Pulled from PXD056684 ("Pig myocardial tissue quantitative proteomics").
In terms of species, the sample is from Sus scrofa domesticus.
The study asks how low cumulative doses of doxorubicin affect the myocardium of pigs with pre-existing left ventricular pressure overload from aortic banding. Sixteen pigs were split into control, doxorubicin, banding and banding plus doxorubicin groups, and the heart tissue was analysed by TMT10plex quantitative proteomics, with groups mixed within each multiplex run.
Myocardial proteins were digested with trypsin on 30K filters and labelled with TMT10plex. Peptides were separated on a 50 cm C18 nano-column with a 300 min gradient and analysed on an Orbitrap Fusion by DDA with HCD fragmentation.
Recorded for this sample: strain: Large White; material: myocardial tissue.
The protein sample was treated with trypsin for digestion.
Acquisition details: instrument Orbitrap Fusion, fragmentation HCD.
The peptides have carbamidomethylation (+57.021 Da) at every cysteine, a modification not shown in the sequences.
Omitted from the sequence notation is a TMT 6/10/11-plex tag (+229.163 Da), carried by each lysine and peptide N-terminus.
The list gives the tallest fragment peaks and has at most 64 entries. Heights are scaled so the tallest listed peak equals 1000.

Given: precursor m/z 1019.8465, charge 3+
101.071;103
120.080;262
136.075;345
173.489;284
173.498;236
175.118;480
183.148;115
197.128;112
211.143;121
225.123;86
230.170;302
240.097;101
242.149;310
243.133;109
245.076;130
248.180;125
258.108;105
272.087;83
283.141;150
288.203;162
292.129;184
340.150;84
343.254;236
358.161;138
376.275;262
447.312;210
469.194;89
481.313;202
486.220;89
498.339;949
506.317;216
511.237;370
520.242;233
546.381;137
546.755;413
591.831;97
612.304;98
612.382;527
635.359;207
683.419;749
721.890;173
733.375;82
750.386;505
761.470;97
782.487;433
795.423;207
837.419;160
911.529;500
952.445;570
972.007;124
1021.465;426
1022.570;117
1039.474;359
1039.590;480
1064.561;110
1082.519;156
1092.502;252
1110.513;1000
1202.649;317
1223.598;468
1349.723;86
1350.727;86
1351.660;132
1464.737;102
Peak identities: y1 +R = 175.118, y2 +L = 288.203, y4 +PL = 498.339, y5 +N = 612.382, y6 +A = 683.419, y7 +V = 782.487, y8 +E = 911.529, y9 +Q = 1039.590, y10 +Y = 1202.649, y11 +F = 1349.723, b1 +I = 343.254, b2 +Y = 506.317, b3 +E = 635.359, b4 +D = 750.386, b5 +S = 837.419, b6 +D = 952.445, b7 +S = 1039.474, b8 +A = 1110.513, b9 +L = 1223.598, b10 +Q = 1351.660, b11 +L = 1464.737, y4-NH3 = 481.313, y9-NH3 = 1022.570, b7-H2O = 1021.465, b8-H2O = 1092.502, a8 = 1082.519, int(PL-CO) = 183.148, int(PL) = 211.143, int(LE-H2O) = 225.123, int(QE-H2O) = 240.097, int(LQ) = 242.149, int(LE) = 243.133, int(ED) = 245.076, int(QE) = 258.108, int(ANP) = 283.141, int(YQ) = 292.129, int(LED-H2O) = 340.150, int(LED) = 358.161, int(QLED) = 486.220, int(YQEV) = 520.242, Imm-Q = 101.071, Imm-F = 120.080, Imm-Y = 136.075, intact tag = 230.170, y11 13C = 1350.727
Rank 1: IYEDSDSALQLEDFYQEVANPLLR
Match probability: 0.99
Chemical formula: C134[13C]4H210N31[15N]O46
Calculated monoisotopic mass: 3056.5182 Da
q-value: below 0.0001
Neutral mass: 3056.518 Da